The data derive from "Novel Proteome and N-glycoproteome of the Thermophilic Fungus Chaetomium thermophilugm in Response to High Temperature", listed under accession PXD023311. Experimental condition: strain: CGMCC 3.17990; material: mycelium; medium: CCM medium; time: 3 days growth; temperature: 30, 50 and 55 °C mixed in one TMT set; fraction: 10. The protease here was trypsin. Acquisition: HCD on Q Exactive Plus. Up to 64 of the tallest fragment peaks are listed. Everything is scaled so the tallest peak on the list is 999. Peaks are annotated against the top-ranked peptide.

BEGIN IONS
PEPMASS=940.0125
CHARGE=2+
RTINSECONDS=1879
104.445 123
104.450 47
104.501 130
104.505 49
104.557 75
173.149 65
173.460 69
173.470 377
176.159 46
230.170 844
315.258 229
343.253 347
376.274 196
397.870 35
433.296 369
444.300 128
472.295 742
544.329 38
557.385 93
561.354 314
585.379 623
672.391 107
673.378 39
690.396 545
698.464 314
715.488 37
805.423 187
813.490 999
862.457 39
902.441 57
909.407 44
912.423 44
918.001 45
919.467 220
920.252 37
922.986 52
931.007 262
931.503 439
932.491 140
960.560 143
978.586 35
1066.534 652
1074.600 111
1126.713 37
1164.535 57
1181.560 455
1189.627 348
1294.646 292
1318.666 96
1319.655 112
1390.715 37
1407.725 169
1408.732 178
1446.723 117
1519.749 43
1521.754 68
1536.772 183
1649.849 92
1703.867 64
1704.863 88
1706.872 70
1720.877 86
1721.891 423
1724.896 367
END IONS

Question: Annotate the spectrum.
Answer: 376.27: y1+ +K[+229.1629], 433.30: y2+ +G, 561.35: y3+ +Q, 690.40: y4+ +E, 805.42: y5+ +D, 919.47: y6+ +N, 1066.53: y7+ +F, 1181.56: y8+ +D, 1294.65: y9+ +L, 1407.73: y10+ +L, 1536.77: y11+ +E, 343.25: b1+ +[+229.1629]-L, 472.30: b2+ +E, 585.38: b3+ +L, 698.46: b4+ +L, 813.49: b5+ +D, 960.56: b6+ +F, 1074.60: b7+ +N, 1189.63: b8+ +D, 1318.67: b9+ +E, 1446.72: b10+ +Q, 544.33: y3-NH3+, 672.39: y4-H2O+, 902.44: y6-NH3+, 1164.54: y8-NH3+, 1519.75: y11-NH3+, 315.26: a1+, 444.30: a2+, 557.39: a3+, 931.01: precursor-H2O++, 931.50: precursor-NH3++, 230.17: tag ion, 1408.73: y10+ isotope

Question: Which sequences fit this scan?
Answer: [+229.1629]-LELLDFNDEQGK[+229.1629]
Estimated probability: 99%

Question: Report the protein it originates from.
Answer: threonine--tRNA ligase (CTHT_0048800, G0SB41, Chaetomium thermophilum), residues 129 to 140.

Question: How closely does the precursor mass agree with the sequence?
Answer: Using the theoretical m/z of 940.0143, one obtains an error of -1.9 ppm.

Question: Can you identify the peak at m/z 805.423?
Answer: m/z 805.423 corresponds to y5+, i.e. the last 5 residues (DEQGK), charge 1+.

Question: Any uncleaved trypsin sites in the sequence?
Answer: No.